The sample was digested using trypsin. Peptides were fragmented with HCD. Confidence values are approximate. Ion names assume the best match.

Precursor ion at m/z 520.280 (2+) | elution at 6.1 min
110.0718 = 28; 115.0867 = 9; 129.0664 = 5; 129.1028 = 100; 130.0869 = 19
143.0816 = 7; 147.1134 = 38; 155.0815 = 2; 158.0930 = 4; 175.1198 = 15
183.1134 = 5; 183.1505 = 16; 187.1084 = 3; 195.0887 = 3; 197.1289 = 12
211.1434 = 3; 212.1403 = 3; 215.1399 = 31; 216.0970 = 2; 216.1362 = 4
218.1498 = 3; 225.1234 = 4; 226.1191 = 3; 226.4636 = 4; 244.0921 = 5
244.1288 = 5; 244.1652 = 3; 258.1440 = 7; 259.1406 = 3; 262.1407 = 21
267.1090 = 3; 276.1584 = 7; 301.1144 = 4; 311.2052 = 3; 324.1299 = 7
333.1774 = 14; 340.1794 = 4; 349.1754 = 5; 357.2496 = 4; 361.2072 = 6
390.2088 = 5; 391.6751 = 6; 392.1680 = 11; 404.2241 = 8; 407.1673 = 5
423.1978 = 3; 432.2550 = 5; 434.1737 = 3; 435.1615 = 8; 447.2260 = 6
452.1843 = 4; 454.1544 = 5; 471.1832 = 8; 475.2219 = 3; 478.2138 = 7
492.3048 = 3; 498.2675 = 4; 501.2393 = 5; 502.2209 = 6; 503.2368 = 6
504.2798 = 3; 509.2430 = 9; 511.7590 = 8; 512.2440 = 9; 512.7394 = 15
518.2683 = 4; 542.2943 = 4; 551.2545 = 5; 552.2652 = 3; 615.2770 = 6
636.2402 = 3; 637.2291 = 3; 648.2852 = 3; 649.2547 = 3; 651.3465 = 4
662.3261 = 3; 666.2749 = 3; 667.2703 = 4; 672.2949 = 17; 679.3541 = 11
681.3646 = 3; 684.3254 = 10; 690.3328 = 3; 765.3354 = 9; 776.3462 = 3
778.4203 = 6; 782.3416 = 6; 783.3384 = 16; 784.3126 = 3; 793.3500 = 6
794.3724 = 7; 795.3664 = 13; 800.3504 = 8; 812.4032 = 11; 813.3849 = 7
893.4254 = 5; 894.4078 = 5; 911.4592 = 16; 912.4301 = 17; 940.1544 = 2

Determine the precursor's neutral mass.
Result 1038.545 Da; calc: (m/z − 1.00728) × 2.

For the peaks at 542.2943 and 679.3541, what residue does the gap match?
Peak-to-peak difference 137.0598; matches histidine (H), residue mass 137.0589.

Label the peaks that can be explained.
{"y1": 147.11, "y2": 262.14, "y3": 361.21, "y4": 498.27, "y6": 684.33, "y7": 812.40, "y8": 911.46, "b5": 542.29, "b6": 679.35, "b6++": 340.18, "b7": 778.42, "b8++": 447.23, "y1-H2O": 129.10, "y1-NH3": 130.09, "y2-H2O": 244.13, "y7-H2O": 794.37, "y7-NH3": 795.37, "b2-NH3": 211.14, "b6-NH3": 662.33, "prec-NH3++": 511.76, "internal GEH": 324.13, "internal GEHV": 423.20, "immonium H": 110.07}

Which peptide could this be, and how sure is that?
#1 KVQGEHVDK (99%)

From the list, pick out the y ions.
y1, y2, y3, y4, y6, y7 and y8.

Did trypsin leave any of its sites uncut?
1 in total, after K1.